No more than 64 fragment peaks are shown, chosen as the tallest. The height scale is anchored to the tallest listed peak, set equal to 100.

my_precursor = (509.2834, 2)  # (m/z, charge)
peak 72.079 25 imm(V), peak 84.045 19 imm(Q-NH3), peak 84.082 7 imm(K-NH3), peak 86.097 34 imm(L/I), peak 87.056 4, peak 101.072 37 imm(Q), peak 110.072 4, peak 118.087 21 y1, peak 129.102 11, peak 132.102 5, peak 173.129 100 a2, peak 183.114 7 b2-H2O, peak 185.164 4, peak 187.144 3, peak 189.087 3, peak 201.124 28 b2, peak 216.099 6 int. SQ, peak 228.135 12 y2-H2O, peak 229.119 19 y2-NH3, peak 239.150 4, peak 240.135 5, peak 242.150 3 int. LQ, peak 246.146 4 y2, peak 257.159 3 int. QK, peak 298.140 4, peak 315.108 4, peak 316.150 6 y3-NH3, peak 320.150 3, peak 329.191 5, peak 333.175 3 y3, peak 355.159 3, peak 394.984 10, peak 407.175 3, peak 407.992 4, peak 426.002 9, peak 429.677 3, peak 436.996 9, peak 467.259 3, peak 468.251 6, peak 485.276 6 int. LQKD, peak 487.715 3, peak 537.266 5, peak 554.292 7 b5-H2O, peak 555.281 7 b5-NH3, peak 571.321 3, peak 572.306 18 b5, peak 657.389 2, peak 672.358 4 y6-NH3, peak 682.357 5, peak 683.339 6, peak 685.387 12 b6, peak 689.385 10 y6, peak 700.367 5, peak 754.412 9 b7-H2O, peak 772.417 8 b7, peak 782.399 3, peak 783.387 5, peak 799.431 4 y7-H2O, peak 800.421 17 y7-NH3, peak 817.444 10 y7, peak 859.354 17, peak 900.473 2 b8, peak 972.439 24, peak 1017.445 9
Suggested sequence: SLQKDLSQV
Confidence: near certain, 99%
Mods: none
Elemental formula: C43H76N12O16
Monoisotopic mass: 1016.5502 Da
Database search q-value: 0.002
Protein match: A-kinase anchor protein 9 (AKAP9, Q99996)
Protein's organism: Homo sapiens
Observed mass: 1016.552 Da
Order taken from the database: S1-L2, K4-D5

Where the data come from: The sample under study is from Homo sapiens. The sample: extract: MHC class I immunoprecipitated peptides. Enzyme: none (no digestion step). The instrument was orbitrap.